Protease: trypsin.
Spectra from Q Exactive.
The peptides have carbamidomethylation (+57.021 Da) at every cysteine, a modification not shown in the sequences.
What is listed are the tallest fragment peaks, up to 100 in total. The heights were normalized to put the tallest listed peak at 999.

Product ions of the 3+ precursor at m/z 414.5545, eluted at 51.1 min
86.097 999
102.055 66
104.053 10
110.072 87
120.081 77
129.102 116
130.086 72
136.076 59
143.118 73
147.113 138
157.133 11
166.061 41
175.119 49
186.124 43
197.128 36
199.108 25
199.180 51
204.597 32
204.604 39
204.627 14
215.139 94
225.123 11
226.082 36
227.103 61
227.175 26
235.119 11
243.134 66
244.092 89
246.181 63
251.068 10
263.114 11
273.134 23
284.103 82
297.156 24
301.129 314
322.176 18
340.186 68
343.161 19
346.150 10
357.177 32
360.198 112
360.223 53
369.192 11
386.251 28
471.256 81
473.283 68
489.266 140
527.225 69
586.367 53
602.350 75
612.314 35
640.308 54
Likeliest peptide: YHPELLENVK (99%)
Modifications: none | Formula: C57H88N14O17 | Share of listed intensity explained: 81% | Cleavages seen: 8 of 9 | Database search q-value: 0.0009 | Precursor neutral mass: 1240.642 Da | Residues the ladder does not order: P3-E4
Peak annotations: 86.097 = immonium L/I, 102.055 = immonium E, 110.072 = immonium H, 129.102 = y1-H2O, 130.086 = y1-NH3, 136.076 = immonium Y, 147.113 = y1, 199.108 = int(PE-CO), 199.180 = int(LL-CO), 215.139 = int(EL-CO), 225.123 = int(EL-H2O), 226.082 = int(EN-H2O), 227.103 = int(PE), 227.175 = int(LL), 235.119 = int(HP), 243.134 = int(EL), 244.092 = int(EN), 246.181 = y2, 273.134 = a2, 301.129 = b2, 322.176 = int(PEL-H2O), 340.186 = int(PEL), 343.161 = int(ENV), 357.177 = int(LEN), 360.198 = y9(3+), 360.223 = y3, 471.256 = y4-H2O, 489.266 = y4, 527.225 = b4, 602.350 = y5, 612.314 = a5, 640.308 = b5